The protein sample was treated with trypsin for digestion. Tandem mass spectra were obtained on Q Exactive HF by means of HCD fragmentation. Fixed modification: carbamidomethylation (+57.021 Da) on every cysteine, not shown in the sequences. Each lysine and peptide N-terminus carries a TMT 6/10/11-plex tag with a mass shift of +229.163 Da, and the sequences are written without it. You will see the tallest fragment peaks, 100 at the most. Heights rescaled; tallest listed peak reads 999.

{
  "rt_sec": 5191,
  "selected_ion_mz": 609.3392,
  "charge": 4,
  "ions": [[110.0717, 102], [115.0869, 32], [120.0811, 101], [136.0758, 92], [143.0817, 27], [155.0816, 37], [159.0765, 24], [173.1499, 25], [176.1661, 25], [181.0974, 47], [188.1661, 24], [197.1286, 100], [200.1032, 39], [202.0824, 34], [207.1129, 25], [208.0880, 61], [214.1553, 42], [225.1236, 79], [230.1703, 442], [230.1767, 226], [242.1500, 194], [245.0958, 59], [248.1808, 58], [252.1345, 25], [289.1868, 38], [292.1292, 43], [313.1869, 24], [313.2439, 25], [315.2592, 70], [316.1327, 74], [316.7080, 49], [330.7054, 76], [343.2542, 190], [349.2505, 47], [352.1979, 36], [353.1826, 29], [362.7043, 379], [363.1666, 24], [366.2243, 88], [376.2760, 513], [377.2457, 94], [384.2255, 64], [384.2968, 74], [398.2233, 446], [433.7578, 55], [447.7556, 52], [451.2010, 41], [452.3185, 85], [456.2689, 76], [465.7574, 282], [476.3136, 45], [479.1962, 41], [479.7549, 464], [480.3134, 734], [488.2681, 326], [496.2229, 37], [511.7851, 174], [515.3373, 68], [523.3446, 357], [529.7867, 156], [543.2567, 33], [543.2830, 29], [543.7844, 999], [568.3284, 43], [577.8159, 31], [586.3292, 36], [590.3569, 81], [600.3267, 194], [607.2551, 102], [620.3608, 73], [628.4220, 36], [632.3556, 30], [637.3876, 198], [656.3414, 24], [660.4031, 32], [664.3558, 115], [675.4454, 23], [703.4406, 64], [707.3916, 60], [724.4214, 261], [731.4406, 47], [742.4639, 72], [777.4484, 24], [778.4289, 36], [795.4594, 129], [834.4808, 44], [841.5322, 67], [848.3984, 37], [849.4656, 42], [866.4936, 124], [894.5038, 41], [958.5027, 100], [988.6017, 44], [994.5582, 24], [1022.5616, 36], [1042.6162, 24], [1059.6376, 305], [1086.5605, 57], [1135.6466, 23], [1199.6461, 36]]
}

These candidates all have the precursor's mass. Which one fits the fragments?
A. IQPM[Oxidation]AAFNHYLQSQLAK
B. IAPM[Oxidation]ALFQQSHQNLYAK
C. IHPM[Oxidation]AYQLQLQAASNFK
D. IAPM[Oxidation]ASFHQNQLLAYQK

The peptide is IHPM[Oxidation]AYQLQLQAASNFK (C). b and y ion matches: 3 for A, 2 for B, 19 for C and 2 for D.

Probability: 99%
Peak annotations:
  110.0717 Imm-H
  115.0869 internal AA-CO
  120.0811 Imm-F
  136.0758 Imm-Y
  143.0817 internal AA
  159.0765 internal AS
  200.1032 internal QA
  202.0824 internal SN
  214.1553 internal QL-CO
  230.1703 intact tag
  242.1500 internal QL
  245.0958 internal PM[Oxidation]
  289.1868 b3++
  292.1292 internal YQ
  313.1869 internal LQA
  315.2592 a1
  316.1327 internal PM[Oxidation]A
  343.2542 b1
  362.7043 b4++
  363.1666 internal AYQ
  376.2760 y1
  384.2255 internal LQAA
  398.2233 b5++
  452.3185 a2
  479.1962 internal PM[Oxidation]AY
  479.7549 b6++
  480.3134 b2
  523.3446 y2
  543.7844 b7++
  600.3267 b8++
  607.2551 internal PM[Oxidation]AYQ
  620.3608 y3-NH3
  637.3876 y3
  660.4031 b4-CH4SO
  664.3558 b9++
  707.3916 y4-NH3
  724.4214 y4
  731.4406 b5-CH4SO
  777.4484 y5-H2O
  778.4289 y5-NH3
  795.4594 y5
  849.4656 y6-NH3
  866.4936 y6
  894.5038 b6-CH4SO
  958.5027 b6
  994.5582 y7
  1022.5616 b7-CH4SO
  1086.5605 b7
  1135.6466 b8-CH4SO
  1199.6461 b8